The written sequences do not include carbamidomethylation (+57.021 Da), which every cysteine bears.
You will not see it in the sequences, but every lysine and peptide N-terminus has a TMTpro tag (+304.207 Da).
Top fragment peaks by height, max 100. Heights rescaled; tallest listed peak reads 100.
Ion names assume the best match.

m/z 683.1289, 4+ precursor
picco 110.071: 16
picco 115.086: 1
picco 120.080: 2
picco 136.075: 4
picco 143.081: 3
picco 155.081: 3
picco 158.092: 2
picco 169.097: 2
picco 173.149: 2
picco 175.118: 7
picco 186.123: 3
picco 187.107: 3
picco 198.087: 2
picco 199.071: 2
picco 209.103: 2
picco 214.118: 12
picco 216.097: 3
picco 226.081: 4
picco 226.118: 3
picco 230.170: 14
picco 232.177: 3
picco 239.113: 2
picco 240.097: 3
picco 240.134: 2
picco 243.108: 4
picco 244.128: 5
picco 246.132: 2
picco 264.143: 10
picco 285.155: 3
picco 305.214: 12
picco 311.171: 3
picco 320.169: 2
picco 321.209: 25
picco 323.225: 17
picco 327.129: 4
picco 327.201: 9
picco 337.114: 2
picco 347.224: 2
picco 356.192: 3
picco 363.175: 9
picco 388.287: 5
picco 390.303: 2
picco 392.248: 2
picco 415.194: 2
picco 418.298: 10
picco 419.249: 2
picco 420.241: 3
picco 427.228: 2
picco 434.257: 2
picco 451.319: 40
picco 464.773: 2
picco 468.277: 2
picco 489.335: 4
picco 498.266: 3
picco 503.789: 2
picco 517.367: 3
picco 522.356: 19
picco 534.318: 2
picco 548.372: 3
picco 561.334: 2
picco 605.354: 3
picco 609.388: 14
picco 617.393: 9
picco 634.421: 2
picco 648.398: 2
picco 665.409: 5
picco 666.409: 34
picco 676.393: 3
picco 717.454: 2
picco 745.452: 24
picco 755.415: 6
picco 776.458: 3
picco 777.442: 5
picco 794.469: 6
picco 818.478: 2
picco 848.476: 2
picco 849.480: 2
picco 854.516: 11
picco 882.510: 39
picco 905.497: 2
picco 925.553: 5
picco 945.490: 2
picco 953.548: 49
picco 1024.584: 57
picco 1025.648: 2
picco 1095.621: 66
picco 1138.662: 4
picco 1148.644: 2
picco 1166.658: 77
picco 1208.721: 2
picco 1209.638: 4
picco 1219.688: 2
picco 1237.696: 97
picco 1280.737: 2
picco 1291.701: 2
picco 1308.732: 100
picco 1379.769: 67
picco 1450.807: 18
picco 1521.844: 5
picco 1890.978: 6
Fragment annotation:
| m/z | ion |
|---|---|
| 110.071 | immonium H |
| 115.086 | internal-AA-CO |
| 143.081 | internal-AA |
| 198.087 | internal-TN-H2O |
| 209.103 | internal-HA |
| 214.118 | internal-AAA |
| 216.097 | internal-TN |
| 226.118 | internal-AAT-H2O |
| 243.108 | internal-NQ |
| 244.128 | internal-AAT |
| 285.155 | internal-AAAA |
| 305.214 | cleaved tag |
| 390.303 | a1 |
| 415.194 | internal-ATNQ |
| 418.298 | b1 |
| 451.319 | y1 |
| 489.335 | b2 |
| 503.789 | b7-H2O^2+ |
| 522.356 | y2 |
| 609.388 | y3 |
| 617.393 | b3 |
| 648.398 | y4-H2O |
| 666.409 | y4 |
| 717.454 | a4 |
| 745.452 | b4 |
| 776.458 | y5-H2O |
| 777.442 | y5-NH3 |
| 794.469 | y5 |
| 854.516 | a5 |
| 882.510 | b5 |
| 905.497 | y6-NH3 |
| 925.553 | a6 |
| 953.548 | b6 |
| 1024.584 | b7 |
| 1095.621 | b8 |
| 1138.662 | a9 |
| 1148.644 | b9-H2O |
| 1166.658 | b9 |
| 1219.688 | b10-H2O |
| 1237.696 | b10 |
| 1280.737 | a11 |
| 1291.701 | b11-NH3 |
| 1308.732 | b11 |
| 1379.769 | b12 |
| 1450.807 | b13 |
| 1521.844 | b14 |
Best candidate: LAQQHAAAAAAAAAATNQQGSAK (0.99)
Formula: C103[13C]14H195N33[15N]4O37 | Error: -0.0 ppm | Bond coverage: 19 of 22 | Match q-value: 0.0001 | Source protein: F-box-like/WD repeat-containing protein TBL1XR1 (Tbl1xr1, Q8BHJ5) | Species: Mus musculus | Residues the ladder does not order: A15-Q18

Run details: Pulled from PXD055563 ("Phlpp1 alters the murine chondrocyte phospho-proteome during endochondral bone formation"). The sample was sourced from Mus musculus. Experimental condition: material: chondrocytes; extract: total protein (unenriched); fraction: 10. Protein digestion was performed with trypsin. Spectrometer: Orbitrap Fusion Lumos.